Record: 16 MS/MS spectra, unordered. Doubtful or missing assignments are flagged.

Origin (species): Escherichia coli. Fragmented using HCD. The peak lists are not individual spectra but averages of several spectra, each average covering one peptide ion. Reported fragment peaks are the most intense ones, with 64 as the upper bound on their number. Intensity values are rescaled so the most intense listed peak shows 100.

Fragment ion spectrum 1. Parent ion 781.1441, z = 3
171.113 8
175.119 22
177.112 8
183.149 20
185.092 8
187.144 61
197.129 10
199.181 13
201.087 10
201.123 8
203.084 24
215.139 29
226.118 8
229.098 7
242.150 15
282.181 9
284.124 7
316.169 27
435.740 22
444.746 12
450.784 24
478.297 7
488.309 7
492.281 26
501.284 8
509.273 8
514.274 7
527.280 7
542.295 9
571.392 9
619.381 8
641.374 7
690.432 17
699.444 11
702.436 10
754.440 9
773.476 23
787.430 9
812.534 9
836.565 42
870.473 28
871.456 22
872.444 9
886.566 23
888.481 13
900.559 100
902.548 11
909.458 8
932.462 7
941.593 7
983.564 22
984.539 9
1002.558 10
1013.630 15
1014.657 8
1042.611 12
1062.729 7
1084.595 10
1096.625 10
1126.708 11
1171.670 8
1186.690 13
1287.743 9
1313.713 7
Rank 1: TLPSLGATLFTILLPIALM(ox)LVK (85%) / TLPSLGATFLTILLPIALM(ox)LVK (5%)
The peaks leave doubt about the order of one residue pair.
Elemental formula: C112H193N23O28S
Intensity explained: 41%
Ion assignments (first sequence):
187.144 → a2
197.129 → b2-H2O
215.139 → b2
242.150 → int LGA
282.181 → int PIA
450.784 → y8^2
527.280 → int PSLGAT
542.295 → int PIALM(ox)
619.381 → y5
690.432 → y6
836.565 → y8-CH4SO
900.559 → y8
983.564 → b10-H2O
1013.630 → y9
1062.729 → y10-CH4SO
1084.595 → b11-H2O
1126.708 → y10

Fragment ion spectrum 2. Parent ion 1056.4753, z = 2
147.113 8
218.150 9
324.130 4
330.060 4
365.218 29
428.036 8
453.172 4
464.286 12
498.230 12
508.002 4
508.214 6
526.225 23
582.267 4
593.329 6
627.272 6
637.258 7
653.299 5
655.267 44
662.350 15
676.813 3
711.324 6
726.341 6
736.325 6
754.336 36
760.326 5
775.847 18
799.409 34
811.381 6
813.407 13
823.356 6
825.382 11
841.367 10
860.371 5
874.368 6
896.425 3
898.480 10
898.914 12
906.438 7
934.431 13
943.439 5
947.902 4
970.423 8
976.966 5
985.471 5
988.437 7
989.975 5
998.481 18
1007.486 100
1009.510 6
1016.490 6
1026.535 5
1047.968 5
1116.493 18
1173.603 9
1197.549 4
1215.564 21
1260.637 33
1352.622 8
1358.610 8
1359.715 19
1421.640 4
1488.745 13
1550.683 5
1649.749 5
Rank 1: TTGEHEVSFQVHS(ph)EVFAK (99%)
Elemental formula: C90H135N24O33P
Intensity explained: 88%
Ion assignments:
147.113 → y1
218.150 → y2
324.130 → int GEH
365.218 → y3
453.172 → int GEHE
464.286 → y4
498.230 → a5
508.214 → b5-H2O
526.225 → b5
593.329 → y5
627.272 → a6
637.258 → b6-H2O
655.267 → b6
662.350 → y6-H3PO4
676.813 → b12^2
711.324 → b13-H3PO4^2
726.341 → a7
736.325 → b7-H2O
754.336 → b7
760.326 → y6
775.847 → b14-H3PO4^2
799.409 → y7-H3PO4
813.407 → y14-H3PO4^2
823.356 → b8-H2O
825.382 → b15-H3PO4^2
841.367 → b8
874.368 → b15^2
898.480 → y8-H3PO4
898.914 → b16-H3PO4^2
906.438 → y16-H3PO4^2
934.431 → b17-H3PO4^2
947.902 → b16^2
970.423 → b9-H2O
988.437 → b9
1007.486 → precursor-H3PO4^2
1026.535 → y9-H3PO4
1047.968 → precursor-NH3^2
1116.493 → b10
1173.603 → y10-H3PO4
1197.549 → b11-H2O
1215.564 → b11
1260.637 → y11-H3PO4
1352.622 → b12
1358.610 → y11
1359.715 → y12-H3PO4
1421.640 → b13-H3PO4
1488.745 → y13-H3PO4
1550.683 → b14-H3PO4
1649.749 → b15-H3PO4

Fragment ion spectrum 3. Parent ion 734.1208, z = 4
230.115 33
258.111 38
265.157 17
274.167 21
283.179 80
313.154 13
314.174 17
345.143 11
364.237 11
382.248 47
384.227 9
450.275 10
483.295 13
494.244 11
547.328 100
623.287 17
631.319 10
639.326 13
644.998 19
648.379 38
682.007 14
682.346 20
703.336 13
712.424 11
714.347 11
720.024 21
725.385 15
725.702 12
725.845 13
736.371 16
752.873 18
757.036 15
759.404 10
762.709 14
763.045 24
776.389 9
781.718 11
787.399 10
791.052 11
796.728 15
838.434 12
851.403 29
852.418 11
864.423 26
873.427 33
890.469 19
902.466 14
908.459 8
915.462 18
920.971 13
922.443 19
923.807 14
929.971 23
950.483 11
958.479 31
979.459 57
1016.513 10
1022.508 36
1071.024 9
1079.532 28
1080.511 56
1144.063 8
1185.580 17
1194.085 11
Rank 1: TQDATHGNSLSHRVPGSIGQNQTPGKVF (90%)
Elemental formula: C124H197N41O42
Intensity explained: 56%
Ion assignments:
230.115 → b2
265.157 → y2
274.167 → y5^2
283.179 → int PGK
345.143 → b3
382.248 → int PGKV
384.227 → int TPGK
450.275 → y4
547.328 → y5
639.326 → b19^3
648.379 → y6
682.007 → b20^3
682.346 → b20^3 M+1
703.336 → b13^2
720.024 → b21^3
752.873 → b14^2
759.404 → y7-NH3
762.709 → b22^3
763.045 → b22^3 M+1
864.423 → b17-H2O^2
873.427 → b17^2
920.971 → b18-H2O^2
929.971 → b18^2
958.479 → b19^2
1022.508 → b20^2
1071.024 → b21-NH3^2
1079.532 → b21^2
1185.580 → b23-NH3^2
1194.085 → b23^2

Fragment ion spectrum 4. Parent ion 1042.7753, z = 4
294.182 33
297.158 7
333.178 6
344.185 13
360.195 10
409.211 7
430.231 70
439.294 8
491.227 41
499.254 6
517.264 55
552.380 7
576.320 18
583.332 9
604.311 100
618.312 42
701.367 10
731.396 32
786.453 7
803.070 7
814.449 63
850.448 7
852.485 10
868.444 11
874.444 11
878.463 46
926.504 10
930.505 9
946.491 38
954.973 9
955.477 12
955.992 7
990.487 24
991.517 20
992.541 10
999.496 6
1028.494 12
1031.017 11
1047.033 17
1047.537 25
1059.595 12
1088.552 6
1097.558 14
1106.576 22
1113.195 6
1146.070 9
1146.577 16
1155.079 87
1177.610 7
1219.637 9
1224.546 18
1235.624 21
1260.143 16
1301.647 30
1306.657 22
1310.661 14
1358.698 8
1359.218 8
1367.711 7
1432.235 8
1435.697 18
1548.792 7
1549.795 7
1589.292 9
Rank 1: TFMETPLAHPQRGEAELALTDPLTIEAEDLFITSPEGK (99%)
Elemental formula: C185H291N45O62S
Intensity explained: 56%
Ion assignments:
333.178 → y3
344.185 → int TIE
430.231 → y4
499.254 → y5-H2O
517.264 → y5
618.312 → y6
731.396 → y7
878.463 → y8
954.973 → b17^2
955.477 → b17^2 M+1
955.992 → b17^2 M+2
990.487 → b18^2
1028.494 → b9
1047.033 → b19^2
1047.537 → y29^3
1088.552 → y10-H2O
1097.558 → b20^2
1106.576 → y10
1146.070 → b21-H2O^2
1146.577 → b31^3
1155.079 → b21^2
1235.624 → y11
1260.143 → b23^2
1301.647 → b24-H2O^2
1306.657 → y12
1310.661 → b24^2
1358.698 → b25-NH3^2
1359.218 → b25-NH3^2 M+1
1435.697 → y13
1548.792 → y14
1549.795 → y14 M+1
1589.292 → b29^2

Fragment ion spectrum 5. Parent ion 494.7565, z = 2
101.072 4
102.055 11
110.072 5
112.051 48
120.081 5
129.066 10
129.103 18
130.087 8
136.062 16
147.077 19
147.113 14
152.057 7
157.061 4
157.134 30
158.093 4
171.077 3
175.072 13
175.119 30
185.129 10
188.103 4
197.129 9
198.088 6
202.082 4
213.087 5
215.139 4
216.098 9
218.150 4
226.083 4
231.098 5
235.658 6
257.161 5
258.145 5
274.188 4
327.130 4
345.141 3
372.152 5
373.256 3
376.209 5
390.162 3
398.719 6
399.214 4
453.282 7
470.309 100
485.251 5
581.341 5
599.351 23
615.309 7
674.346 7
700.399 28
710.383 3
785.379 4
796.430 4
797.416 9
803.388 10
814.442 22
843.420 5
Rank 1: SSNTEPVVR (99%)
Elemental formula: C40H69N13O16
Intensity explained: 60%
Ion assignments:
102.055 → immonium E
147.077 → a2
157.061 → b2-H2O
158.093 → y1-NH3
175.072 → b2
175.119 → y1
188.103 → int NT-CO
197.129 → int PV
198.088 → int NT-H2O
202.082 → int SN
213.087 → int TE-H2O
216.098 → int NT
231.098 → int TE
235.658 → y4^2
257.161 → y2-NH3
274.188 → y2
327.130 → int NTE-H2O
345.141 → int NTE
372.152 → b4-H2O
373.256 → y3
390.162 → b4
398.719 → y7-H2O^2
399.214 → y7-NH3^2
453.282 → y4-NH3
470.309 → y4
581.341 → y5-H2O
599.351 → y5
700.399 → y6
796.430 → y7-H2O
797.416 → y7-NH3
814.442 → y7

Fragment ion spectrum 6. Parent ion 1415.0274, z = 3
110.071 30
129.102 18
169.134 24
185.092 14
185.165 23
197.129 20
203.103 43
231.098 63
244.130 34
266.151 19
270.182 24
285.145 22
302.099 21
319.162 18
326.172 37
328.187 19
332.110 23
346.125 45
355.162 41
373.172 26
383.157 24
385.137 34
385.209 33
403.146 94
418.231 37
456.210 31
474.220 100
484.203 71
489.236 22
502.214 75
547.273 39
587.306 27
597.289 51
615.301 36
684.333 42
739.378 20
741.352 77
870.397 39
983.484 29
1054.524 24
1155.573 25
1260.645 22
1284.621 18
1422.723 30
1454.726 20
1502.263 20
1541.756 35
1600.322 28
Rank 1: TEDGVLVDESPVSAPLDYLHGHGSLISGLETALEGHEVGDK (90%)
Elemental formula: C184H288N48O67
Intensity explained: 85%
Ion assignments:
110.071 → immonium H
129.102 → y1-H2O
169.134 → int PV-CO
185.092 → int SP
197.129 → int PV
203.103 → a2
231.098 → b2
244.130 → y2-H2O
270.182 → int GVL
302.099 → int EDG
319.162 → y3
326.172 → int PLD
328.187 → int LVD
332.110 → int DES
346.125 → b3
385.137 → b4-H2O
385.209 → int DGVL
403.146 → b4
418.231 → y4
474.220 → a5
484.203 → b5-H2O
489.236 → int PLDY
502.214 → b5
547.273 → y5
587.306 → a6
597.289 → b6-H2O
615.301 → b6
684.333 → y6
739.378 → int PLDYLH
741.352 → y7
870.397 → y8
983.484 → y9
1054.524 → y10
1155.573 → y11
1284.621 → y12
1422.723 → y27^2
1454.726 → y14
1541.756 → y15

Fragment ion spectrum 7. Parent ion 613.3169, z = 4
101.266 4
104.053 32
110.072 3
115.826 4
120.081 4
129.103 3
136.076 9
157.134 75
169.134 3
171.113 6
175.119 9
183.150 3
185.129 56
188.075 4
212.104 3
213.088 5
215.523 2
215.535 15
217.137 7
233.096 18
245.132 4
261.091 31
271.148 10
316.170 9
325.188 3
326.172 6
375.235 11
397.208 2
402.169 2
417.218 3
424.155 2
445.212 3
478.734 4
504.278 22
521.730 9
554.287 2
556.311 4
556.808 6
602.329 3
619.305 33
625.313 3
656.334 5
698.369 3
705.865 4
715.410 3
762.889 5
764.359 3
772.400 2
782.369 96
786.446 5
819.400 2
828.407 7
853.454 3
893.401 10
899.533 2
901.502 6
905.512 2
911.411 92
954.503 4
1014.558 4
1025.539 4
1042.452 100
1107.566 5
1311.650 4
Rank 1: TSMHRLGASVVGFSDSANTSLGKK (60%) / another sequence or form (40%)
Ion assignments:
104.053 → immonium M
110.072 → immonium H
120.081 → immonium F
129.103 → y1-H2O
554.287 → y11^2
619.305 → y12-NH3^2
656.334 → y13^2
705.865 → y14^2
905.512 → y9
1107.566 → y11
1311.650 → y13

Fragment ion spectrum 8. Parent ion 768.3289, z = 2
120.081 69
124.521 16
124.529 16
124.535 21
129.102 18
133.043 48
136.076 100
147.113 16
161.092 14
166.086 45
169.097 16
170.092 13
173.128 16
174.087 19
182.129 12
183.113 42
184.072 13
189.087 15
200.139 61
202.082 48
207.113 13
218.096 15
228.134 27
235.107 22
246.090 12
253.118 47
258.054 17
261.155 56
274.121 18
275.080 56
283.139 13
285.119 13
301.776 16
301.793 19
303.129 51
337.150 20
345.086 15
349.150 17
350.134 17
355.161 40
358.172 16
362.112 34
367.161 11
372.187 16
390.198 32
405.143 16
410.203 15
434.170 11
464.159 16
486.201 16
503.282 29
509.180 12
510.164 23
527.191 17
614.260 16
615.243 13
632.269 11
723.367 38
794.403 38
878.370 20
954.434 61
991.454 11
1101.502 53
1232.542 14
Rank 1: TSN(deam)MFC(cam)AGYLEGGK (99%)
Elemental formula: C65H98N16O23S2
Intensity explained: 37%
Ion assignments:
120.081 → immonium F
129.102 → y1-H2O
133.043 → immonium C(cam)
136.076 → immonium Y
147.113 → y1
161.092 → a2
189.087 → b2
261.155 → y3
372.187 → y4-H2O
390.198 → y4
503.282 → y5
723.367 → y7
794.403 → y8
954.434 → y9
1101.502 → y10
1232.542 → y11

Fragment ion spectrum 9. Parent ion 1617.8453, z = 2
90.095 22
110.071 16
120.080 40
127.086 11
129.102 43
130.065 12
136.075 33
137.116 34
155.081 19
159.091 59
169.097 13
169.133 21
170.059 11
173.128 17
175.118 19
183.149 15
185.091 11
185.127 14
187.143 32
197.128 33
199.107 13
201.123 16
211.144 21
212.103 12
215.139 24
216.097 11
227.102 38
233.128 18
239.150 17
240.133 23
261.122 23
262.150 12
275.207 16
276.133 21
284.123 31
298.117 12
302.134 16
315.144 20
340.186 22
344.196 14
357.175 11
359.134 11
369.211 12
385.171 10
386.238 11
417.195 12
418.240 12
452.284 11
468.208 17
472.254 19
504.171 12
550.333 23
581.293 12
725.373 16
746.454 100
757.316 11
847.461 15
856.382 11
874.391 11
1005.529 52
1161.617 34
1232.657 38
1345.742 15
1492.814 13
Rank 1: TLSDWDGVWQSVYPLLQSGKLDPVFQKK (60%) / another sequence or form (40%)
Ion assignments:
120.080 → immonium F
129.102 → y1-H2O
136.075 → immonium Y
159.091 → immonium W
187.143 → a2
197.128 → b2-H2O
215.139 → b2
275.207 → y2
344.196 → int PVF
359.134 → int WDG
386.238 → y3-NH3
417.195 → b4
452.284 → int PLLQ
472.254 → int PVFQ
504.171 → int SDWD
550.333 → y4
746.454 → y6
757.316 → b7-H2O
856.382 → b8-H2O
874.391 → b8

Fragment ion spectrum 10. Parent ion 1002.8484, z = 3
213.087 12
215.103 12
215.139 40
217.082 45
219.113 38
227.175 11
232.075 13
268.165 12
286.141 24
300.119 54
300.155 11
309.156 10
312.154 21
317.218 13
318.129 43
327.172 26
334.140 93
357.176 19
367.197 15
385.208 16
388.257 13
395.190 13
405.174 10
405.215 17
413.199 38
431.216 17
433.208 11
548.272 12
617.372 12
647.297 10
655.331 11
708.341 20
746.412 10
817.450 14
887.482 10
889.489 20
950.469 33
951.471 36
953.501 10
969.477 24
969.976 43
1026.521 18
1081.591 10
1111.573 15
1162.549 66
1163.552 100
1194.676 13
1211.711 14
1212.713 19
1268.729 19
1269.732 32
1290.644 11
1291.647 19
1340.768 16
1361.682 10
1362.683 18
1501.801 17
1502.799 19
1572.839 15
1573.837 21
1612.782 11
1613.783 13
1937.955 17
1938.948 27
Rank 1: TDTLLEIAVLPLDSYAKPDIEAN(deam)YQGR (90%)
Elemental formula: C134H212N32O46
Intensity explained: 33%
Ion assignments:
217.082 → b2
300.119 → b3-H2O
318.129 → b3
431.216 → b4
655.331 → b6-H2O
951.471 → y8
969.477 → y17^2
969.976 → y17^2 M+1
1163.552 → y10
1291.647 → y11
1362.683 → y12
1612.782 → y14
1613.783 → y14 M+1
1937.955 → y17
1938.948 → y17 M+1

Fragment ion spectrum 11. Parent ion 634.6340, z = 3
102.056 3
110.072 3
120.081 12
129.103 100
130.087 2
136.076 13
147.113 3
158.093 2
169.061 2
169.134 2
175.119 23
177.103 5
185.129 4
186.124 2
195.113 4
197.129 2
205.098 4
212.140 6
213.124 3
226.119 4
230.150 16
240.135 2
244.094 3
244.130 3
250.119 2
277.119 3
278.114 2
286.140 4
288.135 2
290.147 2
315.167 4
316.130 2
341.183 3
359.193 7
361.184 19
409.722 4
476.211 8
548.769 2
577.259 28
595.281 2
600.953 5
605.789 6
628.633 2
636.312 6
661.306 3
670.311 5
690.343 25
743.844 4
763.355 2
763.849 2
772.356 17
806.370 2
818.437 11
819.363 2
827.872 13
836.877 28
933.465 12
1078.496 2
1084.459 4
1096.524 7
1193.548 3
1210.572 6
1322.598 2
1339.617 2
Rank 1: TKEGFENYDKLTDADR (99%)
Elemental formula: C81H124N22O31
Intensity explained: 69%
Ion assignments:
102.056 → immonium E
120.081 → immonium F
136.076 → immonium Y
158.093 → y1-NH3
175.119 → y1
177.103 → int GF-CO
205.098 → int GF
212.140 → b2-H2O
213.124 → b2-NH3
230.150 → b2
244.094 → int EN
244.130 → int DK
250.119 → int NY-CO
277.119 → int FE
278.114 → int NY
290.147 → y2
315.167 → int KEG
341.183 → b3-H2O
359.193 → b3
361.184 → y3
409.722 → y7^2
476.211 → y4
548.769 → y9^2
577.259 → y5
600.953 → y15^3
605.789 → y10^2
628.633 → precursor-H2O^3
661.306 → y11-H2O^2
670.311 → y11^2
690.343 → y6
743.844 → y12^2
763.355 → y13-H2O^2
763.849 → y13-NH3^2
772.356 → y13^2
806.370 → b7
818.437 → y7
827.872 → y14-H2O^2
836.877 → y14^2
933.465 → y8
1084.459 → b9
1096.524 → y9
1193.548 → y10-NH3
1210.572 → y10
1322.598 → y11-NH3
1339.617 → y11

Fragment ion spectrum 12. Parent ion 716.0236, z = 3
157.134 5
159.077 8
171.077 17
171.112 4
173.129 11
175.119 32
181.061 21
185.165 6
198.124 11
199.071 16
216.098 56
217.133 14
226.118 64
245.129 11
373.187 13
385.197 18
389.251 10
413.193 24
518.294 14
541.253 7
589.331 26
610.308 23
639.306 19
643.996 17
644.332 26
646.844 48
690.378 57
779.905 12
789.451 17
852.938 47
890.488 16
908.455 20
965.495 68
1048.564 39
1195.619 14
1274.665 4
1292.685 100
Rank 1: TN(deam)PQFAGHPFGTTVTAETLR (98%)
Elemental formula: C95H144N26O31
Intensity explained: 77%
Ion assignments:
159.077 → int GT
175.119 → y1
198.124 → int PQ-CO
199.071 → b2-H2O
217.133 → int PF-CO
226.118 → int PQ
245.129 → int PF
373.187 → int PQF
389.251 → y3
413.193 → int FAGH
518.294 → y4
589.331 → y5
643.996 → y18^3
644.332 → y18^3 M+1
646.844 → y12^2
690.378 → y6
789.451 → y7
852.938 → y16^2
890.488 → y8
908.455 → y17-NH3^2
965.495 → y18^2
1048.564 → y10
1274.665 → y12-H2O
1292.685 → y12

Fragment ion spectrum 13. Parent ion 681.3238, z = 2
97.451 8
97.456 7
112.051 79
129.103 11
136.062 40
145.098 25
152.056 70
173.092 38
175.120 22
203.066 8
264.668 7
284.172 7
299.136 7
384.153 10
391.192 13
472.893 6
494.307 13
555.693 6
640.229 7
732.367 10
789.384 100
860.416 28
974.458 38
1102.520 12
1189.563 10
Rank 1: TASGANAGGGNLTDR (99%)
Elemental formula: C52H88N20O23
Intensity explained: 52%
Ion assignments:
145.098 → a2
173.092 → b2
175.120 → y1
299.136 → b4-H2O
391.192 → y3
732.367 → y7
789.384 → y8
860.416 → y9
974.458 → y10
1102.520 → y12
1189.563 → y13

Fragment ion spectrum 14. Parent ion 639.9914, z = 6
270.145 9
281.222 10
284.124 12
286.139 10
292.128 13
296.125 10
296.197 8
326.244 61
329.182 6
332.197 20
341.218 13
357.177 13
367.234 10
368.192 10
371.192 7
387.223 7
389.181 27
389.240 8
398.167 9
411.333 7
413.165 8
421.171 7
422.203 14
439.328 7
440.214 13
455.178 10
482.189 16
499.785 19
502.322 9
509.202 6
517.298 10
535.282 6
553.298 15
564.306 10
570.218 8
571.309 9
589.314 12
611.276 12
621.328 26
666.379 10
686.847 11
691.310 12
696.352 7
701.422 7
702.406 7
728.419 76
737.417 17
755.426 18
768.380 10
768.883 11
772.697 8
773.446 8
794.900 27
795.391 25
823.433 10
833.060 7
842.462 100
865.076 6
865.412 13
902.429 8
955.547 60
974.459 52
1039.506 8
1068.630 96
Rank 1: TSSLSILAIAGVEPYQEKPGEEYMNEAQLAHFRR (90%)
Elemental formula: C169H264N46O54S
Intensity explained: 20%
Ion assignments:
371.192 → b4-H2O
499.785 → y8^2
564.306 → y9^2
571.309 → b6-H2O
589.314 → b6
621.328 → y10^2
686.847 → y11^2
702.406 → b7
755.426 → b8-H2O
768.380 → y12^2
768.883 → y12^2 M+1
773.446 → b8
865.076 → y21^3
865.412 → y21^3 M+1
974.459 → y16^2

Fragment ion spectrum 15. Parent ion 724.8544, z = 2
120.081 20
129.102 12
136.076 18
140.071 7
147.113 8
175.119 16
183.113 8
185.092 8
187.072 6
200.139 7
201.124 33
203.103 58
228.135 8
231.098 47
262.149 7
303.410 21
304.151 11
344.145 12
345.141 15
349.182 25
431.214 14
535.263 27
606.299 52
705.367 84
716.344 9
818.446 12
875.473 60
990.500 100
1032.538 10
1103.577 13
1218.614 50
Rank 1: TEN(deam)LDGIVAWSSR (99%)
Elemental formula: C62H97N17O23
Intensity explained: 73%
Ion assignments:
175.119 → y1
203.103 → a2
231.098 → b2
262.149 → y2
344.145 → int N(deam)LD
349.182 → y3
535.263 → y4
606.299 → y5
705.367 → y6
716.344 → precursor-NH3^2
818.446 → y7
875.473 → y8
990.500 → y9
1103.577 → y10
1218.614 → y11

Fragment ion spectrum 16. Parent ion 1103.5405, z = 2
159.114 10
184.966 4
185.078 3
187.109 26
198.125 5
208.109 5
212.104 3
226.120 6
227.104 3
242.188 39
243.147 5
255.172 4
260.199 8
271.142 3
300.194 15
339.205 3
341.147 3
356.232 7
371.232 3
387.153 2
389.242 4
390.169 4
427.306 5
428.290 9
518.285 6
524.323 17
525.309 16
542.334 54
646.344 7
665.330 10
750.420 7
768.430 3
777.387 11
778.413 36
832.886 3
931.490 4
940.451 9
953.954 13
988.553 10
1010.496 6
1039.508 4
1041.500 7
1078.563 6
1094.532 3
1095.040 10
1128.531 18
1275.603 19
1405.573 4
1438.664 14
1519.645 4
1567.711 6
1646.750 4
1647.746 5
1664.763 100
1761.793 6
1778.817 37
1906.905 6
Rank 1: SVIKNPEYFSTYMQEELK (99%)
Elemental formula: C100H152N22O32S
Intensity explained: 83%
Ion assignments:
159.114 → a2
187.109 → b2
212.104 → int NP
227.104 → int PE
242.188 → y2-H2O
243.147 → int KN
260.199 → y2
300.194 → b3
341.147 → int NPE
356.232 → int IKN
371.232 → y3-H2O
387.153 → int QEE
389.242 → y3
390.169 → int PEY
428.290 → b4
518.285 → y4
524.323 → b5-H2O
525.309 → b5-NH3
542.334 → b5
646.344 → y5
750.420 → b7-H2O
768.430 → b7
777.387 → y6
832.886 → y13^2
931.490 → b8
940.451 → y7
953.954 → y15^2
1010.496 → y16^2
1041.500 → y8
1078.563 → b9
1095.040 → precursor-NH3^2
1128.531 → y9
1275.603 → y10
1438.664 → y11
1567.711 → y12
1646.750 → y13-H2O
1647.746 → y13-NH3
1664.763 → y13
1761.793 → y14-NH3
1778.817 → y14
1906.905 → y15